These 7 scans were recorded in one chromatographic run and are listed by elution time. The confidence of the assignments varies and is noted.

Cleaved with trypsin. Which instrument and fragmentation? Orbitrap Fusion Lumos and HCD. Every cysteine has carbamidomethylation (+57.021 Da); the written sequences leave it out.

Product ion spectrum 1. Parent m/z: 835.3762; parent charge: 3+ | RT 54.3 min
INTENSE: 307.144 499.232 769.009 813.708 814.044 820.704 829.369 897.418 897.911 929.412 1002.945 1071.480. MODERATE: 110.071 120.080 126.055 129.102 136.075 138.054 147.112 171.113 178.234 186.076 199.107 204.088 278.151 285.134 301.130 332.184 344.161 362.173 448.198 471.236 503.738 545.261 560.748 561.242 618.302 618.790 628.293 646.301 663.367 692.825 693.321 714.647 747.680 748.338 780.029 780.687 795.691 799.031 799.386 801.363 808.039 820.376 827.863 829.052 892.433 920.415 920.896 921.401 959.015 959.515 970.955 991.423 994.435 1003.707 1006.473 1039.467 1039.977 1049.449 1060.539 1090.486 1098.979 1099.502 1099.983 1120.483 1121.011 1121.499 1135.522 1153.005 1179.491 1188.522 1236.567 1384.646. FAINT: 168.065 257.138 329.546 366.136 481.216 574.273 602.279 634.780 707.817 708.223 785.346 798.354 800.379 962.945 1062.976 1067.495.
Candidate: TPYHFPTM[+15.9949]EFTENNDRTVCK selected as M+1
Certainty: confident, 98%
Theoretical neutral mass: 2502.0944 Da
Matched intensity: 65%
Bonds covered: 15 of 19
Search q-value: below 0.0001
Fragment ions: 814.044 is prec-CH4SO 3+ isotope; 929.412 is y15 2+; 813.708 is prec-CH4SO 3+; 1002.945 is y16 2+; 829.369 is prec-NH3 3+; 897.418 is y15-CH4SO 2+; 307.144 is y2; 499.232 is b4; 769.009 is y18 3+; 1071.480 is y17 2+; 646.301 is b5; 801.363 is y19 3+; 829.052 is prec-H2O 3+; 1236.567 is y10; 1153.005 is y18 2+; 136.075 is Y immonium; 199.107 is b2; 1135.522 is y9; 471.236 is a4; 147.112 is y1; 618.302 is a5; 1120.483 is b9; 1006.473 is y8; 301.130 is internal YH; 332.184 is y5 2+; 344.161 is b3-H2O; 362.173 is b3; 628.293 is b5-H2O; 1098.979 is b18 2+; 129.102 is y1-H2O; 171.113 is a2; 110.071 is H immonium; 120.080 is F immonium; 285.134 is internal HF; 994.435 is y16-NH3 2+; 921.401 is b15 2+ isotope; 448.198 is internal YHF; 1049.449 is b17 2+; 503.738 is y8 2+; 663.367 is y5; 560.748 is b9 2+; 991.423 is b8; 1121.011 is y18-CH4SO 2+; 1090.486 is b18-NH3 2+; 892.433 is y7; 920.415 is y15-H2O 2+; 748.338 is y12-NH3 2+; 618.790 is y10 2+; 920.896 is b15 2+; 481.216 is b4-H2O; 1062.976 is y17-NH3 2+; 257.138 is internal HF-CO

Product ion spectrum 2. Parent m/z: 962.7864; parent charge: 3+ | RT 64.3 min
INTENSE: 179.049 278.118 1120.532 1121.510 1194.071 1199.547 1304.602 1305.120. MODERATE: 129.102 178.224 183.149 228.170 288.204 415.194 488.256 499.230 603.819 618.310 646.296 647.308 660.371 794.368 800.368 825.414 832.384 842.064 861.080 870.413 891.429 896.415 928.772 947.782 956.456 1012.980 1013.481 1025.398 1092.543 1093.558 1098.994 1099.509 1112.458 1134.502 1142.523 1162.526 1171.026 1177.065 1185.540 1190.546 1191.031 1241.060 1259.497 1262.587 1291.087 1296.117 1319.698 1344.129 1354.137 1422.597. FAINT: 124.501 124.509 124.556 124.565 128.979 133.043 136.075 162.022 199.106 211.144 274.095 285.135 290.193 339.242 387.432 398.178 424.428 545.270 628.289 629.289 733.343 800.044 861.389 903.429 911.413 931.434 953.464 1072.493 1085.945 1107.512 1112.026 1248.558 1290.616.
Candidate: TPYHFPTMEFTENNDRTVCKEIR selected as M+1
Certainty: fairly confident, 90%
Theoretical neutral mass: 2884.3272 Da
Matched intensity: 33%
Bonds covered: 8 of 22
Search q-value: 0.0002
Fragment ions: 1120.532 is y18 2+; 1194.071 is y19 2+; 842.064 is y20 3+; 646.296 is b5; 956.456 is prec-H2O 3+; 499.230 is b4; 896.415 is y21 3+; 928.772 is y22 3+; 1262.587 is y20 2+; 1013.481 is y16-NH3 2+ isotope; 1171.026 is b19 2+; 1185.540 is y19-NH3 2+; 288.204 is y2; 1012.980 is y16-NH3 2+; 1344.129 is y21 2+; 891.429 is y14 2+; 1112.026 is y18-NH3 2+; 629.289 is b5-H2O isotope; 628.289 is b5-H2O; 133.043 is C(cam) immonium; 199.106 is b2; 136.075 is Y immonium

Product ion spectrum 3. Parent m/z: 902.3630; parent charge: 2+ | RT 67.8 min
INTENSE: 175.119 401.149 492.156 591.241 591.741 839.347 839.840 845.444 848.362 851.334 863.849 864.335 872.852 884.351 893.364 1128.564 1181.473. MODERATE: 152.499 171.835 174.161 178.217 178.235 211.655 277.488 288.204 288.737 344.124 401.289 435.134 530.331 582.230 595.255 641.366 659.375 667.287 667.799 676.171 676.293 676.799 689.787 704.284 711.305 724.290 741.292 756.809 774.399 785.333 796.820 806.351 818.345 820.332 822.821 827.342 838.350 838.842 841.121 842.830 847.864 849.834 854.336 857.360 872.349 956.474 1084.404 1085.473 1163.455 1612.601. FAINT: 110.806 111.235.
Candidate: EYCGIPGEADEELLR, carrying an iron(III) ion in place of three protons (+52.911 Da) at an undetermined site
Certainty: fairly confident, 90%
Fragment ions: 1181.473 is y10; 893.364 is prec-H2O 2+; 591.741 is y10 2+ isotope; 591.241 is y10 2+; 845.444 is y7; 175.119 is y1; 492.156 is b4-H2O; 659.375 is y5; 641.366 is y5-H2O; 530.331 is y4; 582.230 is y10-H2O 2+; 435.134 is b3-H2O; 401.289 is y3; 774.399 is y6; 1084.404 is y9; 667.287 is y12-H2O 2+; 1163.455 is y10-H2O; 676.293 is y12 2+; 288.204 is y2

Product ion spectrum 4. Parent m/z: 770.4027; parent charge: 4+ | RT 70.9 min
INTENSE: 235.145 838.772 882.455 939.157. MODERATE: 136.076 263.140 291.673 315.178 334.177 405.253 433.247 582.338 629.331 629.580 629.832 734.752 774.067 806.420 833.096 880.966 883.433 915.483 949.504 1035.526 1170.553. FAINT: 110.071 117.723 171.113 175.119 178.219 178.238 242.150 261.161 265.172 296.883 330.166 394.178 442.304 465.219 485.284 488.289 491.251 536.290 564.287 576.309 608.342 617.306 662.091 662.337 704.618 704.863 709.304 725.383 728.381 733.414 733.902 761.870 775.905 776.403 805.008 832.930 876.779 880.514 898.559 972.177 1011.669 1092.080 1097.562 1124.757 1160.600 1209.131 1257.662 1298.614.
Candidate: YVAVMPPHIGDHPLTGAYTVTLDGRGPSR selected as M+1
Certainty: confident, 99%
Theoretical neutral mass: 3076.5553 Da
Matched intensity: 70%
Bonds covered: 15 of 28
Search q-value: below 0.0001
Fragment ions: 838.772 is y24 3+; 939.157 is y27 3+; 882.455 is y25 3+; 235.145 is a2; 334.177 is b3; 263.140 is b2; 774.067 is y22 3+; 136.076 is Y immonium; 433.247 is b4; 806.420 is y23 3+; 1035.526 is y20 2+; 949.504 is y18 2+; 315.178 is y6 2+; 405.253 is a4; 915.483 is y26 3+; 880.966 is y17 2+; 1209.131 is y23 2+; 704.618 is y27 4+; 776.403 is y15 2+ isotope; 775.905 is y15 2+; 1257.662 is y24 2+; 1092.080 is y21 2+; 617.306 is internal PPHIGD; 972.177 is y28 3+; 110.071 is H immonium; 330.166 is internal TLD; 728.381 is y21 3+; 564.287 is b5; 171.113 is internal VA; 1160.600 is y22 2+; 536.290 is a5; 175.119 is y1; 725.383 is y14 2+

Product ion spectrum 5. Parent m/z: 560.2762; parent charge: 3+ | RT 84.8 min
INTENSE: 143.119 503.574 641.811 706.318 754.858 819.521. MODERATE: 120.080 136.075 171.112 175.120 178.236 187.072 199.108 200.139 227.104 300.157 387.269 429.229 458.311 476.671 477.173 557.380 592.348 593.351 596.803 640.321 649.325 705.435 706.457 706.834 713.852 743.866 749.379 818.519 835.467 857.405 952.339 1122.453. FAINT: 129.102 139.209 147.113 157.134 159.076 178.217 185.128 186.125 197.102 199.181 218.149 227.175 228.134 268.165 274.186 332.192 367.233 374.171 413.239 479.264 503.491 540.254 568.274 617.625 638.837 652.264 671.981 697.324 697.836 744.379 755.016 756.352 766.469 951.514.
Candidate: GIPEFYDYDVALVR with a sodium ion in place of a proton (+21.982 Da); the site is not settled
Certainty: fairly confident, 90%
Fragment ions: 754.858 is y12 2+; 503.574 is y12 3+; 143.119 is a2; 641.811 is y10 2+; 706.318 is y11 2+; 458.311 is y4; 227.104 is internal PE; 175.120 is y1; 199.108 is internal PE-CO; 557.380 is y5; 429.229 is y7 2+; 387.269 is y3; 171.112 is b2; 1122.453 is b9; 120.080 is F immonium; 136.075 is Y immonium; 157.134 is internal AL-CO; 697.324 is y11-H2O 2+; 374.171 is internal PEF; 185.128 is internal AL; 274.186 is y2; 652.264 is internal PEFYD; 268.165 is b3; 568.274 is y9 2+

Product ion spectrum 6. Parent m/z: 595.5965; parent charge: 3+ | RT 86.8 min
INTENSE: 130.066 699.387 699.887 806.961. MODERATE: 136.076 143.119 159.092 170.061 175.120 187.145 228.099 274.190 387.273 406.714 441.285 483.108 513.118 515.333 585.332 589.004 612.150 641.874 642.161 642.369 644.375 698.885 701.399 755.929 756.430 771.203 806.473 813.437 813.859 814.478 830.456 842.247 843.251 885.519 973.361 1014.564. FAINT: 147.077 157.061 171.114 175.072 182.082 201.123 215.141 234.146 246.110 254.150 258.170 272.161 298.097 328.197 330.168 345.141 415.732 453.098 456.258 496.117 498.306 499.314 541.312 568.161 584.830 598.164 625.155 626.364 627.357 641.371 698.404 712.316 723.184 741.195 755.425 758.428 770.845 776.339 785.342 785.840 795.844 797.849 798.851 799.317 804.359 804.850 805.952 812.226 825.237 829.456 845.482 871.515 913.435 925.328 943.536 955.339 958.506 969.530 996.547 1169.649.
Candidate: SSAVDEEALWEQLVR plus an iron(III) ion in place of three protons (+52.911 Da), site not determined
Certainty: fairly confident, 90%
Fragment ions: 644.375 is y5; 515.333 is y4; 830.456 is y6; 175.120 is y1; 159.092 is W immonium; 642.161 is b6; 513.118 is b5; 771.203 is b7; 387.273 is y3; 813.437 is y6-NH3; 228.099 is b3-H2O; 842.247 is b8; 274.190 is y2; 626.364 is y5-H2O; 175.072 is b2; 147.077 is a2; 943.536 is y7; 258.170 is y4 2+; 498.306 is y4-NH3; 246.110 is b3; 157.061 is b2-H2O; 415.732 is y6 2+

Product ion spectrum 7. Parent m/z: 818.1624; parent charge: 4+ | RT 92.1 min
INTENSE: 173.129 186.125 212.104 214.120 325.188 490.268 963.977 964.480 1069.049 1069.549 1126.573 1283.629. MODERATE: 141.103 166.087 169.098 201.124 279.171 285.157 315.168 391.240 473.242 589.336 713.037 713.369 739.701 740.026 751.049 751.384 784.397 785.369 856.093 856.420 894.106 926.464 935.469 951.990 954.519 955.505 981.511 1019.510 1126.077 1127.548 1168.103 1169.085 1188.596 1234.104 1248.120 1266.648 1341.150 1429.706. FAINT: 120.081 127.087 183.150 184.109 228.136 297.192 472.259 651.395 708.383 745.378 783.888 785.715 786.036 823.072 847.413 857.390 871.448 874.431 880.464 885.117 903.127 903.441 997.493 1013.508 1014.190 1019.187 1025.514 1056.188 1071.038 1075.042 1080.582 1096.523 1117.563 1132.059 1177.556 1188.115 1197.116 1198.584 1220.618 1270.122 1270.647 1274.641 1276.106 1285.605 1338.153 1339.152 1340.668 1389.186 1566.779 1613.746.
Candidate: NVACWFVHNNGQGLIDGIHRDYIVPNLF selected as M+1
Certainty: tentative, 40%
Alternatives: NVACWFVHNN[+0.9840]GQGLIDGIHRDYIVPNLF (doubtful, 30%); NVACWFVHN[+0.9840]NGQGLIDGIHRDYIVPNLF (doubtful, 5%)
Fragment ions (top candidate): 186.125 is a2; 490.268 is y4; 325.188 is internal PNL; 214.120 is b2; 856.420 is b22 3+; 473.242 is y4-NH3; 285.157 is b3; 166.087 is y1; 1429.706 is b25-H2O 2+; 279.171 is y2; 894.106 is b23 3+; 589.336 is y5; 847.413 is b15-NH3 2+; 120.081 is F immonium; 1019.187 is y26 3+; 997.493 is b26 3+; 1340.668 is b23 2+; 1188.115 is y21-NH3 2+; 472.259 is y4-H2O